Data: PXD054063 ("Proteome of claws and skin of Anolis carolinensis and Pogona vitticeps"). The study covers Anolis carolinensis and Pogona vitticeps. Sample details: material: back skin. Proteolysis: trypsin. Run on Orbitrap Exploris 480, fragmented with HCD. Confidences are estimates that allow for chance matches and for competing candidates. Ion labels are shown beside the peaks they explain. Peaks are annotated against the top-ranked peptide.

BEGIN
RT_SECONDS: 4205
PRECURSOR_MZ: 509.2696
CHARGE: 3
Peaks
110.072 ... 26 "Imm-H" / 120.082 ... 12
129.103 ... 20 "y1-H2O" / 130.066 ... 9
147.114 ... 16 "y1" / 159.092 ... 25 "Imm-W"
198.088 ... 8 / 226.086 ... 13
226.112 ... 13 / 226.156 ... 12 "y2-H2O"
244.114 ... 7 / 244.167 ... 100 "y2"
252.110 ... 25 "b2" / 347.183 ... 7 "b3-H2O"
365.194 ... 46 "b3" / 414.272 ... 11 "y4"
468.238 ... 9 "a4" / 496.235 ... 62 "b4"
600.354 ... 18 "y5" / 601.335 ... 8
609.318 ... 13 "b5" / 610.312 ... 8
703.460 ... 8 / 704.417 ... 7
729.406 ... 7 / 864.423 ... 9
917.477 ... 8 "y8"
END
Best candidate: HNIMISTEWGIPK
Certainty: 0.99
Modifications: none | Monoisotopic mass: 1524.7759 Da | Mass error: +7.3 ppm | Bond coverage: 8 of 12 | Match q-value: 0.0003 | Protein match: Methanethiol oxidase (LOC110081435, A0ABM5F4E6) | Residues: 178-190